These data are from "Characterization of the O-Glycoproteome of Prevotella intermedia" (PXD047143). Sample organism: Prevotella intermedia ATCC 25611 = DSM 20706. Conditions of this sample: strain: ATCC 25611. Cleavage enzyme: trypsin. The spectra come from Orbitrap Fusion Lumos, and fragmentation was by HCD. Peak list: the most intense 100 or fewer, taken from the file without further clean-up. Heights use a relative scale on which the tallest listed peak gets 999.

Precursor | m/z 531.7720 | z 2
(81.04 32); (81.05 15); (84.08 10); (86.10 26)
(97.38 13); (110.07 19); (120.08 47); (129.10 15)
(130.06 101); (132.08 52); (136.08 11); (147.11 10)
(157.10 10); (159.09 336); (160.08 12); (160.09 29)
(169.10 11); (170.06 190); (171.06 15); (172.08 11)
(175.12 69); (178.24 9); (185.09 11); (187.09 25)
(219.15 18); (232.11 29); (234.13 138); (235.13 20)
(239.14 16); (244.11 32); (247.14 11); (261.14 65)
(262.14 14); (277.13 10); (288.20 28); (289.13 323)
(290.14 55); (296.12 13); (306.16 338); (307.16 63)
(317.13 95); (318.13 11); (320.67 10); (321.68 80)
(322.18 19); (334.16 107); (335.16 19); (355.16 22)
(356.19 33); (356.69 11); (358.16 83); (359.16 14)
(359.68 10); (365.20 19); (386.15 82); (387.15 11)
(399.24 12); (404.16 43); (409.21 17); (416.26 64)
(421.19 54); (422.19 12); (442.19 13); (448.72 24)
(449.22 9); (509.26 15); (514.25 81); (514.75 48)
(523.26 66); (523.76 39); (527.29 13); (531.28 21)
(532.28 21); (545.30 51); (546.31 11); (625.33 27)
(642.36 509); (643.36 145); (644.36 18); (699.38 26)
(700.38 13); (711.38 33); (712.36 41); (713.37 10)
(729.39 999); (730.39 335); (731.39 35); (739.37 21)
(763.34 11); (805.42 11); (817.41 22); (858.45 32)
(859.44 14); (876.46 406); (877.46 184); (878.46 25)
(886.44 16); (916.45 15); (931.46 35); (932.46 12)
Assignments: 175.12 (y1 +R), 288.20 (y2 +I), 416.26 (y3 +Q), 545.30 (y4 +E), 642.36 (y5 +P), 321.68 (y5^2), 729.39 (y6 +S), 365.20 (y6^2), 876.46 (y7 +F), 334.16 (b2 +WF), 421.19 (b3 +S), 399.24 (y3-17), 527.29 (y4-18), 625.33 (y5-17), 711.38 (y6-18), 712.36 (y6-17), 356.19 (y6-18^2), 858.45 (y7-18), 306.16 (a2), 523.26 (precursor-17^2), 157.10 (internal SP-28), 185.09 (internal SP), 355.16 (internal PEQ), 442.19 (internal SPEQ), 86.10 (imm L/I), 120.08 (imm F), 159.09 (imm W), 160.09 (imm W M+1), 307.16 (a2 M+1), 322.18 (y5^2 M+1), 335.16 (b2 M+1), 356.69 (y6-18^2 M+1), 422.19 (b3 M+1), 523.76 (precursor-17^2 M+1), 546.31 (y4 M+1), 643.36 (y5 M+1), 644.36 (y5 M+2), 713.37 (y6-17 M+1), 730.39 (y6 M+1), 731.39 (y6 M+2), 859.44 (y7-18 M+1), 877.46 (y7 M+1), 878.46 (y7 M+2)
Candidates:
  WFSPEQIR [99%]
Calculated mass: 1061.5294 Da; Explained intensity: 68%; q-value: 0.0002; Precursor neutral mass: 1061.529 Da; Stretches of unproven order: none